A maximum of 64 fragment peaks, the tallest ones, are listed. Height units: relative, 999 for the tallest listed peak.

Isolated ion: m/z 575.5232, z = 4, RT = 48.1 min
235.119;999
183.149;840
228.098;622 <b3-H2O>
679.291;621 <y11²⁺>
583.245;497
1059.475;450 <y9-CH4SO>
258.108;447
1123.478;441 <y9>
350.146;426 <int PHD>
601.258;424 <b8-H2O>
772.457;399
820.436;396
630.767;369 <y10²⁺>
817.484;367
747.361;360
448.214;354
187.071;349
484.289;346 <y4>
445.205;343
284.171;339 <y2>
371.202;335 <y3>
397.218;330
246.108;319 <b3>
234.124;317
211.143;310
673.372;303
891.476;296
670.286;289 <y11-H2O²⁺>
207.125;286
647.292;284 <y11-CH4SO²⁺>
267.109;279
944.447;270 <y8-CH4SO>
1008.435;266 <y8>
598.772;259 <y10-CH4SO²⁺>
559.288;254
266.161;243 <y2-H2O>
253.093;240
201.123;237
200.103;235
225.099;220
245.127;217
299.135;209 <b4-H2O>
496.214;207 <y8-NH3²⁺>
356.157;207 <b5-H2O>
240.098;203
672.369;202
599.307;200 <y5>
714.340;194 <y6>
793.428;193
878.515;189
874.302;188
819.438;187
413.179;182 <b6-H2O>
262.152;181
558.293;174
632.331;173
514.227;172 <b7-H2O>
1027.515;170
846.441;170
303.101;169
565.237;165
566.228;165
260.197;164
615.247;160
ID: SGTAGGTSIPLPHDFM(+15.99)DDLSHK
Chance of being right: 0.90
Mods: oxidation on M16
Formula: C98H151N27O35S
Calculated mass: 2298.0587 Da
Mass error: +2.2 ppm
Explained intensity: 40%
Backbone bonds with an ion: 10 of 21
Precursor neutral mass: 2298.064 Da

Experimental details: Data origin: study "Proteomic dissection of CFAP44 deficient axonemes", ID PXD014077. The sample material stems from Leishmania mexicana MHOM/GT/2001/U1103. Sample details: strain: MHOM/GT/2001/U1103 Cas9 T7; material: flagellar skeletons (axonemes) of promastigotes; genotype: parental (Cas9 T7); extract: detergent- and salt-insoluble flagellar skeleton fraction. Proteolytic enzyme: trypsin. Measured on Q Exactive (HCD).